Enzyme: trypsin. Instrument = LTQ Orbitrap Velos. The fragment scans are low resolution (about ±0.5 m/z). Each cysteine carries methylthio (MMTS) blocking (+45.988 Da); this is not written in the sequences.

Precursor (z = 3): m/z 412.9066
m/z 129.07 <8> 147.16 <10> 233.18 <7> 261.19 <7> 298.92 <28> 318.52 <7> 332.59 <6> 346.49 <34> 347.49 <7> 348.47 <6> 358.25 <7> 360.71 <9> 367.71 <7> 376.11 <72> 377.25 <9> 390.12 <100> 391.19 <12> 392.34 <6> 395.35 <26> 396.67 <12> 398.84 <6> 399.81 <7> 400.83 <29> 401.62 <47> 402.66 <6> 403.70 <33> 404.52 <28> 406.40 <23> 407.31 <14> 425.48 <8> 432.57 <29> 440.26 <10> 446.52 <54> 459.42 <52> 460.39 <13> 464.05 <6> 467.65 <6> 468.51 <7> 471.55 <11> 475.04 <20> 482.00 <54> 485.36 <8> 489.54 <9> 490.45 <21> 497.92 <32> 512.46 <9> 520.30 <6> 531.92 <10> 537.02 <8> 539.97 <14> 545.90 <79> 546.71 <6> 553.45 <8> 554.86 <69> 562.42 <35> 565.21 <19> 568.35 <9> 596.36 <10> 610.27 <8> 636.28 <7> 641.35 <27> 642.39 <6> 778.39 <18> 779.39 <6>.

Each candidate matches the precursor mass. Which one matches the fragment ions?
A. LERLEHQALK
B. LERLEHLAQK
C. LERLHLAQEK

Choose B, LERLEHLAQK. Ion matches (b and y): 13 for A, 15 for B and 8 for C.

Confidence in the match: high
Explained peaks: 147.16 = y1, 298.92 = y5++, 346.49 = y3, 390.12 = b6++, 446.52 = b7++, 459.42 = y4, 460.39 = y4 13C, 482.00 = b8++, 497.92 = y8++, 512.46 = b4, 545.90 = b9++, 562.42 = y9++, 596.36 = y5, 641.35 = b5, 642.39 = b5 13C, 778.39 = b6, 779.39 = b6 13C